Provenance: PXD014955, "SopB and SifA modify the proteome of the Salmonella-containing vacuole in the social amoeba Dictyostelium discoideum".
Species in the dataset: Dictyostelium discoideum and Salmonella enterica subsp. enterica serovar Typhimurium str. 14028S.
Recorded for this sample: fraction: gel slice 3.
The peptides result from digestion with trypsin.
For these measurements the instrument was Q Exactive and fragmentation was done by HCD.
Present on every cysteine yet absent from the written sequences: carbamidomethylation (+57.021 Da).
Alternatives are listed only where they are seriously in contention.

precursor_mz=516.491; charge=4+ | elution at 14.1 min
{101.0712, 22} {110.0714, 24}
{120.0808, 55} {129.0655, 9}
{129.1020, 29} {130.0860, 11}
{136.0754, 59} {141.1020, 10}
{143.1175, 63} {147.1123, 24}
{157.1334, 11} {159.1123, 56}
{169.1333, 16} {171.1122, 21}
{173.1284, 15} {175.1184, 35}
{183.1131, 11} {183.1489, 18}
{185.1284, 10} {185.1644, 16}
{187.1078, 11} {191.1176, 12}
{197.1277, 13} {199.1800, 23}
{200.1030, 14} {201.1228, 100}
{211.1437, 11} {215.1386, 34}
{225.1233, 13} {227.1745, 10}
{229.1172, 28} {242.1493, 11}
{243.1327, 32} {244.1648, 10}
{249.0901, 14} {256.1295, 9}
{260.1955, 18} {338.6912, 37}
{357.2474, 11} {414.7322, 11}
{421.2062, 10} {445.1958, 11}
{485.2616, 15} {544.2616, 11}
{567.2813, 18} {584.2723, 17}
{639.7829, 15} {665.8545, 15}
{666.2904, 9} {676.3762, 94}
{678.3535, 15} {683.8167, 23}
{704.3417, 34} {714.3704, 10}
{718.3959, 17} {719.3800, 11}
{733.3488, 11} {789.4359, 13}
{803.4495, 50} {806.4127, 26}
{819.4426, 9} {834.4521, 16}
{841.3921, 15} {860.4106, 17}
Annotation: y1 +R (175.12) | y5 (567.28) | y6 +H (704.34) | y7 +H (841.39) | y7^2 (421.21) | y9^2 +YY (584.27) | y11^2 +AQ (683.82) | y12^2 +V (733.35) | b2 +SV (187.11) | y10-NH3^2 (639.78) | a2 (159.11) | Imm-Q (101.07) | Imm-H (110.07) | Imm-F (120.08) | Imm-Y (136.08)
Shortlist:
* SVM(+15.99)TYVAQYYHHFSASR (confidence 99%)
PTMs: oxidation on M3
Explained intensity: 28%
Cleavages seen: 8 of 16
Measured neutral mass: 2061.935 Da